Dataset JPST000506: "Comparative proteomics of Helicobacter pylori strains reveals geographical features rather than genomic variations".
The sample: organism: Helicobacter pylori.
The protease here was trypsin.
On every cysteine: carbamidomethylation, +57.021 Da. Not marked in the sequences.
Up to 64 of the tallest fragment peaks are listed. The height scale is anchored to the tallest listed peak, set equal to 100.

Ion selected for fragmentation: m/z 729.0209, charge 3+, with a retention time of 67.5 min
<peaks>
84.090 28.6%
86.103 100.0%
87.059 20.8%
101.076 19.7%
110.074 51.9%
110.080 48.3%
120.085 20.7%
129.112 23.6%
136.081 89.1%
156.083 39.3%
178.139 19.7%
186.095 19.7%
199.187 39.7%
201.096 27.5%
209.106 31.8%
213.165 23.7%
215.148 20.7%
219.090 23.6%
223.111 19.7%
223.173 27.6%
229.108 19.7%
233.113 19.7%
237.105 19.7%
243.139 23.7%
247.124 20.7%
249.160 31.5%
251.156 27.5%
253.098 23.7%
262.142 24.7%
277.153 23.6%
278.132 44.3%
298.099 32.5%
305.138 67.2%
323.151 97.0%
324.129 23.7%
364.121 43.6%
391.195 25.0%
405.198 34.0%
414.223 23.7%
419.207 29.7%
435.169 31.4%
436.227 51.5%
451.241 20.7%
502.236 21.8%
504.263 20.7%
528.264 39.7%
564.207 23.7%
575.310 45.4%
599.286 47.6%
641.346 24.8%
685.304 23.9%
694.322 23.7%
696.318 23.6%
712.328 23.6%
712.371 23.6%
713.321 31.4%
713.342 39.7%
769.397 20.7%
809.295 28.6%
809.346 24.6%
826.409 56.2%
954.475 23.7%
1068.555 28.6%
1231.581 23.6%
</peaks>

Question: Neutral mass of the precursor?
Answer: Subtract 1.00728 from the m/z and multiply the result by 3: 2184.041 Da.

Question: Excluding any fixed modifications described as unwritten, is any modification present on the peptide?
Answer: Modifications to report: none.

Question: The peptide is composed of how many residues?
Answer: The peptide is 18 residues long.

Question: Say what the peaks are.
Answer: 110.07 = immonium H | 262.14 = y2 | 305.14 = b3-H2O | 323.15 = b3 | 324.13 = int(DHA) | 391.20 = int(LYN) | 405.20 = b7-NH3++ | 419.21 = b4-NH3 | 436.23 = b4 | 504.26 = y4 | 528.26 = int(HLYN) | 575.31 = y5 | 599.29 = b5 | 696.32 = b6-NH3 | 712.37 = y6 | 713.34 = b6 | 826.41 = b7 | 954.48 = b8 | 1068.56 = y9 | 1231.58 = y10

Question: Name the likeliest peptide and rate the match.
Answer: NAHLYNLQYLQDHAELDK
Match confidence: 0.99

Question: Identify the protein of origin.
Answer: Flagellar protein (BB468_02905, A0AB36S0V3, Helicobacter pylori), residues 438 to 455 (not unique: other genes encoding it, 23).

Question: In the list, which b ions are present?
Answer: b3, b4, b5, b6, b7 and b8.